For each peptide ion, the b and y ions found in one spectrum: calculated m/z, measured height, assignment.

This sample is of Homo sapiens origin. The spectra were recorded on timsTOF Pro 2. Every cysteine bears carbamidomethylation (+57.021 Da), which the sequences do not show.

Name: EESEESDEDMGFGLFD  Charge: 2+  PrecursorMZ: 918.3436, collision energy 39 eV
281.113 100 y(2)
346.124 17 b(3)
394.197 24 y(3)
451.219 31 y(4)
475.167 21 b(4)
598.287 12 y(5)
604.210 27 b(5)
655.309 39 y(6)
691.242 21 b(6)
786.349 31 y(7)
806.269 16 b(7)
901.376 19 y(8)
935.311 12 b(8)
1030.419 7 y(9)
1050.338 5 b(9)
1181.379 20 b(10)
1385.469 20 b(12)

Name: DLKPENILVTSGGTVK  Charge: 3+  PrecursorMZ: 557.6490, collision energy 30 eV
246.181 16 y(2)
325.179 13 y(7)(2+)
347.229 9 y(3)
349.179 12 b(6)(2+)
357.213 8 b(3)
374.714 9 y(8)(2+)
404.250 14 y(4)
405.721 2 b(7)(2+)
461.272 19 y(5)
462.263 5 b(8)(2+)
548.304 41 y(6)
583.309 15 b(5)
649.352 100 y(7)
657.867 2 y(13)(2+)
697.352 72 b(6)
713.383 4 b(14)(2+)
721.914 9 y(14)(2+)
748.420 73 y(8)
810.436 56 b(7)
861.504 20 y(9)
923.520 4 b(8)
974.588 6 y(10)
1022.588 9 b(9)

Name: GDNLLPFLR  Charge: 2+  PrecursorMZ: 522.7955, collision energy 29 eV
287.099 25 b(3)
400.183 31 b(4)
435.271 8 y(3)
513.267 8 b(5)
532.324 100 y(4)
645.408 19 y(5)
758.492 7 y(6)
872.535 6 y(7)

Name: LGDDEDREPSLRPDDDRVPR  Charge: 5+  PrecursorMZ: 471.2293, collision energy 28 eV
264.174 18 y(4)(2+)
272.172 18 y(2)
321.688 100 y(5)(2+)
371.240 43 y(3)
379.201 25 y(6)(2+)
436.715 18 y(7)(2+)
485.241 26 y(8)(2+)
527.341 17 y(4)
530.209 21 b(5)
711.876 20 y(12)(2+)
798.368 19 b(14)(2+)
801.337 11 b(7)
1114.465 10 b(10)

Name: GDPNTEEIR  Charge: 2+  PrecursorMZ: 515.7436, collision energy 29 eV
288.203 30 y(2)
417.246 22 y(3)
485.199 25 b(5)
546.288 62 y(4)
647.336 100 y(5)
761.379 90 y(6)
858.432 24 y(7)

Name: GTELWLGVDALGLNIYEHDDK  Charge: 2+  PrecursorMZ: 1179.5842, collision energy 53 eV
288.119 44 b(3)
377.167 90 y(3)
401.203 71 b(4)
514.226 56 y(4)
587.282 100 b(5)
643.268 48 y(5)
700.366 71 b(6)
806.332 38 y(6)
856.456 65 b(8)
919.416 50 y(7)
971.483 19 b(9)
1033.458 21 y(8)
1042.520 42 b(10)
1155.604 60 b(11)
1316.648 21 y(11)

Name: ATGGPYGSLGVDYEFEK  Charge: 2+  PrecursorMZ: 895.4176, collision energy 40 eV
276.155 88 y(2)
287.135 71 b(4)
384.188 23 b(5)
423.224 98 y(3)
547.251 92 b(6)
552.266 100 y(4)
604.273 75 b(7)
715.330 54 y(5)
804.389 85 b(9)
830.357 88 y(6)
861.410 23 b(10)
960.479 60 b(11)
986.447 67 y(8)
1075.505 65 b(12)
1099.531 60 y(9)
1186.563 67 y(10)
1243.584 23 y(11)

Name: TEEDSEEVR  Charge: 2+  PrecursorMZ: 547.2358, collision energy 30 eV
231.098 19 b(2)
274.187 7 y(2)
360.140 5 b(3)
403.230 14 y(3)
475.167 5 b(4)
532.273 10 y(4)
562.199 2 b(5)
619.305 44 y(5)
691.242 1 b(6)
734.332 66 y(6)
820.284 3 b(7)
863.374 100 y(7)
919.353 3 b(8)
992.417 9 y(8)

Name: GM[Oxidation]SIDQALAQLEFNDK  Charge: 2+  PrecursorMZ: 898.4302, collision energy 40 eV
262.140 56 y(2)
292.096 76 b(3)
376.183 100 y(3)
405.180 38 b(4)
520.207 21 b(5)
523.251 12 y(4)
648.266 28 b(6)
652.294 66 y(5)
719.303 10 b(7)
765.378 10 y(6)
832.387 10 b(8)
893.436 25 y(7)
964.473 24 y(8)
1077.557 22 y(9)

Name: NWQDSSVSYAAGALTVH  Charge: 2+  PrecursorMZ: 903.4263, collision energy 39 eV
255.145 94 y(2)
301.130 57 b(2)
356.193 74 y(3)
429.188 64 b(3)
469.277 86 y(4)
540.314 66 y(5)
544.215 100 b(4)
597.336 78 y(6)
631.247 35 b(5)
668.373 65 y(7)
718.279 31 b(6)
739.410 60 y(8)
817.348 31 b(7)
902.473 77 y(9)
904.380 69 b(8)
989.505 48 y(10)
1088.573 14 y(11)
1138.480 13 b(10)
1175.605 32 y(12)
1262.638 14 y(13)

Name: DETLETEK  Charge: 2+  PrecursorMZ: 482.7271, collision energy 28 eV
245.077 11 b(2)
276.155 7 y(2)
346.124 5 b(3)
377.203 44 y(3)
506.246 36 y(4)
588.251 1 b(5)
619.330 48 y(5)
689.299 1 b(6)
720.377 100 y(6)
849.420 6 y(7)

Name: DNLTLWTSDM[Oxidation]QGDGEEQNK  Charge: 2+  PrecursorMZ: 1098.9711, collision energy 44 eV
230.077 45 b(2)
261.156 59 y(2)
343.161 98 b(3)
444.209 100 b(4)
557.293 82 b(5)
704.321 40 y(6)
743.372 73 b(6)
844.420 77 b(7)
876.369 11 y(8)
931.452 12 b(8)
1004.428 27 y(9)
1046.479 11 b(9)
1151.463 23 y(10)

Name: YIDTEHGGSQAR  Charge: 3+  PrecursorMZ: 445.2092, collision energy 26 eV
246.156 12 y(2)
277.155 9 b(2)
356.678 27 y(7)(2+)
421.199 20 y(8)(2+)
461.247 5 y(4)
471.723 17 y(9)(2+)
518.268 7 y(5)
529.237 38 y(10)(2+)
575.290 100 y(6)
585.779 25 y(11)(2+)
712.349 10 y(7)
841.391 9 y(8)
942.439 6 y(9)
1057.466 11 y(10)